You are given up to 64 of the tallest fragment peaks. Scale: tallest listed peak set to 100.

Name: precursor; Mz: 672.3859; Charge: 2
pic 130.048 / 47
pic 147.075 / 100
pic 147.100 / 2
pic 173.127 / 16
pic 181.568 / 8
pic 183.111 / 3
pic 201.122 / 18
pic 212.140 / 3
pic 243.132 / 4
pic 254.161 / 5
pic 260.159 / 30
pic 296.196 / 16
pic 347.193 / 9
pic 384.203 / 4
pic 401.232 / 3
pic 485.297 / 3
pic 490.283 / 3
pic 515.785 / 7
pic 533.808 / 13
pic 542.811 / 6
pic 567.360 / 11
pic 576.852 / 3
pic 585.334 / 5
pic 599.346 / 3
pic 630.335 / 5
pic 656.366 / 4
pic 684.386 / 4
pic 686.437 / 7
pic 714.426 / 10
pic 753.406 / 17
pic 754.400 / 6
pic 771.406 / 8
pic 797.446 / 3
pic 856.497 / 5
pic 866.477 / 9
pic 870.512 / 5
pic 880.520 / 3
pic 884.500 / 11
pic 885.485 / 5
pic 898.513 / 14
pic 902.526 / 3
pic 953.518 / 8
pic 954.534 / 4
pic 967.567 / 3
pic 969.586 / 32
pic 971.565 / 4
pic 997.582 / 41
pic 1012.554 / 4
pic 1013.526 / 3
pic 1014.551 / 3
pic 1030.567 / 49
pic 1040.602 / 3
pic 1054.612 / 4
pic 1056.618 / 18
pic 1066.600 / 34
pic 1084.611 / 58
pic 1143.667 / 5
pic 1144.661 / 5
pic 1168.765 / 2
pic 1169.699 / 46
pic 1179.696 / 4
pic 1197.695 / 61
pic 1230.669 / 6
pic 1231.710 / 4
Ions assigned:
y1-NH3 130.048
y1 147.075
a2 173.127
b2-H2O 183.111
b2 201.122
y2-NH3 243.132
int(PR) 254.161
y2 260.159
b3-H2O 296.196
y3 347.193
b9-H2O^2 490.283
y9^2 515.785
b10-H2O^2 533.808
b10^2 542.811
b5 567.360
b11^2 599.346
y6 630.335
a6 686.437
b6 714.426
a8 870.512
b8 898.513
a9 969.586
b9 997.582
y9-H2O 1012.554
y9-NH3 1013.526
y9 1030.567
a10 1056.618
b10-H2O 1066.600
b10 1084.611
y10 1143.667
y10+i 1144.661
a11 1169.699
b11-H2O 1179.696
b11 1197.695
y11 1230.669
Candidate: LSLPRFPSVSLQ
How sure: almost certain, 99%
Other possibilities: n/a
Molecular formula: C62H102N16O17 | Theoretical neutral mass: 1342.7609 Da | Explained intensity: 83% | Bond coverage: 9 of 11 | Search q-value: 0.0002 | Neutral mass: 1342.757 Da

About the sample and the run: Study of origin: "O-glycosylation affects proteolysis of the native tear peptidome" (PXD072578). The material is from Homo sapiens. Sample details: material: tear fluid; extract: endogenous peptides (10 kDa filtrate). The samples were not digested with a protease. Peptides were fragmented with HCD and the spectra were recorded on Orbitrap Eclipse.